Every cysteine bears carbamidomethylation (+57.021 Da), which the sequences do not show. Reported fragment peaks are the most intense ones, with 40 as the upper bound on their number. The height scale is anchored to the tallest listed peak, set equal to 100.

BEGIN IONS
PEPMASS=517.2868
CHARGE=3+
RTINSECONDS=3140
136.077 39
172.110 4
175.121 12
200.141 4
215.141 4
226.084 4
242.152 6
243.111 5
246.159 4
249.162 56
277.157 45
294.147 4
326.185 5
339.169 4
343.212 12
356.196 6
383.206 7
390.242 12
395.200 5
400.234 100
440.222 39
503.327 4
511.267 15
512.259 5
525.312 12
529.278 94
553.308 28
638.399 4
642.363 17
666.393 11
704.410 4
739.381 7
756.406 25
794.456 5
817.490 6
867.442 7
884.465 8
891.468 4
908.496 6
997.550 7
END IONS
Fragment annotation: [(136.077, "imm(Y)"), (172.110, "y3²⁺"), (175.121, "y1"), (242.152, "int. IQ"), (243.111, "int. QN"), (246.159, "y2"), (249.162, "a2"), (277.157, "b2"), (326.185, "y3-NH3"), (343.212, "y3"), (356.196, "int. IQN"), (383.206, "y4-NH3"), (390.242, "int. LYI"), (400.234, "y4"), (440.222, "b3"), (503.327, "int. LYII"), (511.267, "y5-H2O"), (525.312, "a4"), (529.278, "y5"), (553.308, "b4"), (638.399, "a5"), (642.363, "y6"), (666.393, "b5"), (739.381, "y7-NH3"), (756.406, "y7"), (794.456, "b6"), (867.442, "y8-NH3"), (884.465, "y8"), (891.468, "b7-NH3"), (908.496, "b7"), (997.550, "y9")]
Shortlist:
1. YLYIIQNLEGPAR [0.99]
Modified residues: none
Formula: C72H112N18O20
Source protein: Solute carrier family 2, facilitated glucose transporter member 4 (SLC2A4, P14672)
Neutral mass: 1548.839 Da
Order not shown by the fragments: Y1-L2

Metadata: The sample was prepared from Homo sapiens. Proteins were digested with trypsin. How were the ions fragmented? By HCD.